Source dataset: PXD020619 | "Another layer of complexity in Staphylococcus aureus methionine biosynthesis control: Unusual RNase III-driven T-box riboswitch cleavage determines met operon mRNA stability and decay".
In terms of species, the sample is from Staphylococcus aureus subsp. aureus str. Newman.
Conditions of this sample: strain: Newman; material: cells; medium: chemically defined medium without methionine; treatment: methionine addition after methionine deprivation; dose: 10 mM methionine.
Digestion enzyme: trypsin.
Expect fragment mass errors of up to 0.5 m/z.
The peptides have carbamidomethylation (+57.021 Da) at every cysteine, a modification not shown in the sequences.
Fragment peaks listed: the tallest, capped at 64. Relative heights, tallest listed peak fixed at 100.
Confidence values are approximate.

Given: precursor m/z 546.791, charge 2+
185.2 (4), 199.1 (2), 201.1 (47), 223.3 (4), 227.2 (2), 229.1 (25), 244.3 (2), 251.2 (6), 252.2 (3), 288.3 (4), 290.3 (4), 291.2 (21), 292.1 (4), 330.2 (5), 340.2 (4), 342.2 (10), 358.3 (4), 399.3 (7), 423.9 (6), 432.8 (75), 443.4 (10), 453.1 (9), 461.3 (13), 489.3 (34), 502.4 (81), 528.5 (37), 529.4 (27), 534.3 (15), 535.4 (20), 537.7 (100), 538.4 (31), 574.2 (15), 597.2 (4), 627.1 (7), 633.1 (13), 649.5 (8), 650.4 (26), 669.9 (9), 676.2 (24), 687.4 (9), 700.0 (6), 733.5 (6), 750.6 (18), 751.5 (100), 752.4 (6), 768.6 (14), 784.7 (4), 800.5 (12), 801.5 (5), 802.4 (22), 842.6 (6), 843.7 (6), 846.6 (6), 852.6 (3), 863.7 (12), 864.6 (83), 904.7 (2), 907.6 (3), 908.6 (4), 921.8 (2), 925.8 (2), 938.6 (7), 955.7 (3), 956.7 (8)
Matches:
- DIITDEDK[Label:13C(6)15N(2)]K[Label:13C(6)15N(2)] (99%)
Modifications: a heavy SILAC label on K8 and a heavy SILAC label on K9; Matched intensity: 57%; Bonds covered: 8 of 8; Protein: 3-hydroxy-3-methylglutaryl coenzyme A synthase (mvaS, A0A0H3KAI2); Protein positions: 61-69; Neutral mass: 1091.567 Da
Marked peaks: [(291.2, "y2"), (535.4, "y4"), (650.4, "y5"), (751.5, "y6"), (864.6, "y7"), (432.8, "y7++"), (489.3, "y8++"), (229.1, "b2"), (342.2, "b3"), (443.4, "b4"), (687.4, "b6"), (802.4, "b7"), (938.6, "b8"), (733.5, "y6-H2O"), (846.6, "y7-H2O"), (201.1, "a2"), (537.7, "p-H2O++"), (752.4, "y6 isotope")]